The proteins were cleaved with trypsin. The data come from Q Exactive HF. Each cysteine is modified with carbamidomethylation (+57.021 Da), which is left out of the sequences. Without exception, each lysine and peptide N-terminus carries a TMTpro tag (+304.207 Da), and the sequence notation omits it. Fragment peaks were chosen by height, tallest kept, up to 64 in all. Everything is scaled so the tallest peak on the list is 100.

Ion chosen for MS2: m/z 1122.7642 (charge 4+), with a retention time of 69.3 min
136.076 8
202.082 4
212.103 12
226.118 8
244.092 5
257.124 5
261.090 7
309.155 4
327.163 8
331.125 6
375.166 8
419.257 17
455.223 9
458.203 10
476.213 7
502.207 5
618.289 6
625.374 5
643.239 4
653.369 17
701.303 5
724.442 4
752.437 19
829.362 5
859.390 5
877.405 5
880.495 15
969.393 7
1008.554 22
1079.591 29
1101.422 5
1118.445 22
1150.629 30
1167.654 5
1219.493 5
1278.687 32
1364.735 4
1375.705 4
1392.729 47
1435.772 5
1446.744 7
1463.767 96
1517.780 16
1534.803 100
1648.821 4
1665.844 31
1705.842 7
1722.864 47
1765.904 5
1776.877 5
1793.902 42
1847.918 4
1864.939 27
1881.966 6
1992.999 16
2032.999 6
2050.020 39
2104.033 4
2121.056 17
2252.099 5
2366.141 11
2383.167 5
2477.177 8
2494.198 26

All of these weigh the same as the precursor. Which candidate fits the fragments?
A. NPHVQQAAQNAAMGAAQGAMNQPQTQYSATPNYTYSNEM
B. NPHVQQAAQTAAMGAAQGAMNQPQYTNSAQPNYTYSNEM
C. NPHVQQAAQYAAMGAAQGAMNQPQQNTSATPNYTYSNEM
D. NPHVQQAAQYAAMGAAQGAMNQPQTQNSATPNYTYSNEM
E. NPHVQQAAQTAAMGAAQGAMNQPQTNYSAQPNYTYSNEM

(A)
b and y ions with a match: 24 for A, 10 for B, 11 for C, 11 for D and 10 for E.

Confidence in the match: confident
Assignments: y5 at 643.239, y9 at 1118.445, y10 at 1219.493, b1 at 419.257, b3 at 653.369, b4 at 752.437, b5 at 880.495, b6 at 1008.554, b7 at 1079.591, b8 at 1150.629, b9 at 1278.687, b10 at 1392.729, b11 at 1463.767, b12 at 1534.803, b13 at 1665.844, b14 at 1722.864, b15 at 1793.902, b16 at 1864.939, b17 at 1992.999, b18 at 2050.020, b19 at 2121.056, b20 at 2252.099, b21 at 2366.141, b22 at 2494.198, y2-H2O at 261.090, y9-NH3 at 1101.422, b10-NH3 at 1375.705, b11-NH3 at 1446.744, b12-NH3 at 1517.780, b13-NH3 at 1648.821, b14-NH3 at 1705.842, b15-NH3 at 1776.877, b16-NH3 at 1847.918, b18-NH3 at 2032.999, b19-NH3 at 2104.033, b22-NH3 at 2477.177, a3 at 625.374, a4 at 724.442, a10 at 1364.735, a11 at 1435.772, a15 at 1765.904, int. SN at 202.082, int. PN at 212.103, int. QP at 226.118, int. NE at 244.092, int. QQ at 257.124, int. SNE at 331.125, int. PNY at 375.166, int. QPQT at 455.223, int. TPNY at 476.213, int. PQTQY at 618.289, immonium Y at 136.076